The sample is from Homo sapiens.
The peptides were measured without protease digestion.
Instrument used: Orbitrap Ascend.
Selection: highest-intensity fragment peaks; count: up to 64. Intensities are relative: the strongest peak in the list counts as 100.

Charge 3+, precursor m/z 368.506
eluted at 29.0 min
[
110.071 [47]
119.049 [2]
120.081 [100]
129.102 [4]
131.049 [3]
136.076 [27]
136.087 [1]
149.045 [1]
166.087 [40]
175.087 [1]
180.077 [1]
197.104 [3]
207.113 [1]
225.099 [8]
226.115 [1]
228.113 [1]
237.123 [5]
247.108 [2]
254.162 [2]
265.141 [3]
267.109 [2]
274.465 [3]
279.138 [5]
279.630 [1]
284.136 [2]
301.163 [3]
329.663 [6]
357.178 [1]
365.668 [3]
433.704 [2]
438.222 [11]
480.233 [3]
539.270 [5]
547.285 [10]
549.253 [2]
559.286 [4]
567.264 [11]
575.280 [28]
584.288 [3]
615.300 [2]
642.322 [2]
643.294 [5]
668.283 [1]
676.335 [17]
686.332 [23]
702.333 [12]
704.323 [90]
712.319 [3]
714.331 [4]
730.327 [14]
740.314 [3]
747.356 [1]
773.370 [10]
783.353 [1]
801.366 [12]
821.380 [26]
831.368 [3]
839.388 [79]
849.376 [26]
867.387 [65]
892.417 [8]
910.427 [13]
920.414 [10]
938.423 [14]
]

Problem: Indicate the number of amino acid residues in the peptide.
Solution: 9 residues in total.

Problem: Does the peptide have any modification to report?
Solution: No, there is none to report.

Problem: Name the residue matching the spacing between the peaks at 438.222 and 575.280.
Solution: Gap 137.058: histidine (H), residue mass 137.059.

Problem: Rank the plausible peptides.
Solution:
* HSGRHEYAF, secure

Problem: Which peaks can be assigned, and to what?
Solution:
166.087 y1
237.123 y2
225.099 b2
438.222 b4
575.280 b5
704.323 b6
867.387 b7
938.423 b8
279.138 b5-H2O++
279.630 b5-NH3++
849.376 b7-H2O
920.414 b8-H2O
197.104 a2
547.285 a5
839.388 a7
910.427 a8
267.109 int(HE)
301.163 int(SGR)
480.233 int(GRHE)
110.071 imm H
120.081 imm F
136.076 imm Y

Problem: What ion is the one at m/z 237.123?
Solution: Ion: y2. m/z: 237.123. Corresponds to the last 2 residues (AF), charge 1+.